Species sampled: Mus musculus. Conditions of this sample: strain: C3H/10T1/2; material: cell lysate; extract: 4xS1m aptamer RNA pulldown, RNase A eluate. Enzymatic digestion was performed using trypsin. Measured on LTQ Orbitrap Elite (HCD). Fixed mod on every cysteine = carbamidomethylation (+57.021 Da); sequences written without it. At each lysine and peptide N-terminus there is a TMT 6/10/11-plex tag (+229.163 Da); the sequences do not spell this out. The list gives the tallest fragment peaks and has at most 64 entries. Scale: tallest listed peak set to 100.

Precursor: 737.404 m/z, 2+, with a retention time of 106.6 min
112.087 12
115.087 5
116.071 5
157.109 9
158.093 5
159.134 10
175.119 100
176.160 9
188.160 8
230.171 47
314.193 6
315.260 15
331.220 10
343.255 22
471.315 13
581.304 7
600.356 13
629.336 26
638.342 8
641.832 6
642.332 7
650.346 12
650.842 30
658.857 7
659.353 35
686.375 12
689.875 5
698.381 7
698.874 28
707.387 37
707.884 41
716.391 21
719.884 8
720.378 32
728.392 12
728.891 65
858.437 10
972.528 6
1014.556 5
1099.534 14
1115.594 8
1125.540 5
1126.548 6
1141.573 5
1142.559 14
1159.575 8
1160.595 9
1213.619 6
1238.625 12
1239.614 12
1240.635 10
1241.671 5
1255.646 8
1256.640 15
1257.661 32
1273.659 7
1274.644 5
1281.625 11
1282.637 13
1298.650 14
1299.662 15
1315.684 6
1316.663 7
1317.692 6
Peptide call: LQEEERERR - secure, 99%
Modifications: only the fixed ones | Intensity explained: 38% | Bond coverage: 6 of 8 | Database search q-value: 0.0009 | From protein: Small ribosomal subunit protein eS17 (Rps17, P63276) | Residues: 73-81 | Taxon: Mus musculus | Neutral mass: 1472.793 Da
Marked peaks:
175.119  y1
331.220  y2
343.255  b1
471.315  b2
600.356  b3
858.437  b5
650.346  b8++
157.109  y1-H2O
158.093  y1-NH3
314.193  y2-NH3
1126.548  b7-NH3
641.832  b8-NH3++
315.260  a1
728.392  p-H2O++
728.891  p-NH3++
112.087  R-NH3 immonium
230.171  whole tag
642.332  b8-NH3++ iso1